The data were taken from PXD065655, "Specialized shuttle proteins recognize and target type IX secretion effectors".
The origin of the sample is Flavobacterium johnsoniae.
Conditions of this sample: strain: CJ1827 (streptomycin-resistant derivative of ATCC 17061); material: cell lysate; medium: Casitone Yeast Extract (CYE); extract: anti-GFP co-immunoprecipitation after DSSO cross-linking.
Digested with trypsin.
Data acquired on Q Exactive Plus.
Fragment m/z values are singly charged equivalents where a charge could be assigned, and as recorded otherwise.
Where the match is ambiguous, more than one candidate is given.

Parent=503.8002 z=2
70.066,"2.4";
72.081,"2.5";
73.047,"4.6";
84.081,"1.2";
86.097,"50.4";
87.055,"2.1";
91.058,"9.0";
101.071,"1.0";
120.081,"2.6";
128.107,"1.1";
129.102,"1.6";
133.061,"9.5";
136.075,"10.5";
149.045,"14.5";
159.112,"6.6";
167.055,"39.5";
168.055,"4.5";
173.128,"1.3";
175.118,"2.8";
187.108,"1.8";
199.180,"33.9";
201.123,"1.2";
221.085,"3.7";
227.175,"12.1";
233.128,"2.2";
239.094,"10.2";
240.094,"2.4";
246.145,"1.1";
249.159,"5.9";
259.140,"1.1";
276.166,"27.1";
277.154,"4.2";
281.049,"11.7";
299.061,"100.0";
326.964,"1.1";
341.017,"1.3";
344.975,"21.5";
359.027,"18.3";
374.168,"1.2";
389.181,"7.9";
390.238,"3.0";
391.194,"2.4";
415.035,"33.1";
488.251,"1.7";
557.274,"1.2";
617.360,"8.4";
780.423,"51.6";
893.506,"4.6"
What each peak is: {"86.097": "immonium L/I", "136.075": "immonium Y", "175.118": "y1", "199.180": "a2", "227.175": "b2", "259.140": "y2-NH3", "276.166": "y2", "374.168": "y3-NH3", "390.238": "b3", "391.194": "y3", "617.360": "y5", "780.423": "y6", "893.506": "y7"}
Hits:
1) IIYLIDTR (confidence 99%)
Formula: C47H79N11O13; Bonds covered: 6 of 7; Order not shown by the fragments: none